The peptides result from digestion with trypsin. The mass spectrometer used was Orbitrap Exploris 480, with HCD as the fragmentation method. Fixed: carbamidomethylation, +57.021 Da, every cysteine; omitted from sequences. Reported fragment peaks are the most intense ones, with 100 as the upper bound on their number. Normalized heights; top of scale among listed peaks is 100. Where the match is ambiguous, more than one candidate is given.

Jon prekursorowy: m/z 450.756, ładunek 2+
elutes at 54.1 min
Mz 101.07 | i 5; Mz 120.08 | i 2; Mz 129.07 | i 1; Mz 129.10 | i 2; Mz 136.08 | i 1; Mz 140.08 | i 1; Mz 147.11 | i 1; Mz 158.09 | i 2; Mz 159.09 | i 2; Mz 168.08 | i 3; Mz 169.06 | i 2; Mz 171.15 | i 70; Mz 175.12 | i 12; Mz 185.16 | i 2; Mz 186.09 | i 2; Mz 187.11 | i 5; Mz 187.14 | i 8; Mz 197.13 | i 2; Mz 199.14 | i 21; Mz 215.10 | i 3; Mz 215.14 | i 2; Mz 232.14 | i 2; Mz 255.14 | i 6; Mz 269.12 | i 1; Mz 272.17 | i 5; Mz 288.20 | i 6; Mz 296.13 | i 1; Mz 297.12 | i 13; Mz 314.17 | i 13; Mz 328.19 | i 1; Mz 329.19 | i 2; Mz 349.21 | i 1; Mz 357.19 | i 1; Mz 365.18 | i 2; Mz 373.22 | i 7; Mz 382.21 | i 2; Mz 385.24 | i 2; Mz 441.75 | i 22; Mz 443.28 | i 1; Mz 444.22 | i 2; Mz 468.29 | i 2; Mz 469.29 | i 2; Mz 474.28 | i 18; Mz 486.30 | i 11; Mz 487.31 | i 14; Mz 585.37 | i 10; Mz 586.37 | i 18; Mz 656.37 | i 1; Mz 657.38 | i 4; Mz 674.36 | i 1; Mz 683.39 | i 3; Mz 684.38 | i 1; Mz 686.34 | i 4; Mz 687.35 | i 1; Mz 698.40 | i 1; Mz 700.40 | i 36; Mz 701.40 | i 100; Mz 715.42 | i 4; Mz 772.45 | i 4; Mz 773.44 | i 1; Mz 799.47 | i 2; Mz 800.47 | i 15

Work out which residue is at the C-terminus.
R, arginine.

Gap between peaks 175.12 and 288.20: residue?
They sit 113.08 apart, and that matches leucine or isoleucine (L/I) (residue mass 113.08).

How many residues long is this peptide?
The peptide has 7 residues.

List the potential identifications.
QGQIWIR
Confidence: almost certain

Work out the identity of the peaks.
- a1, 101.07
- a2, 158.09
- Imm-W, 159.09
- b2-H2O, 168.08
- b2-NH3, 169.06
- y1, 175.12
- b2, 186.09
- y2, 288.20
- b3-H2O, 296.13
- b3-NH3, 297.12
- parent-H2O 2+, 441.75
- y3, 474.28
- y5-NH3, 698.40
- y5, 715.42
- y6, 772.45
Apparently also in the isolation window: VVDVLTPR, charge 2, m/z 449.77; its peaks: b2 199.14, y2 272.17, b3 314.17, y3 373.22, y4 486.30, y5 585.37, y6 700.40, y7 799.47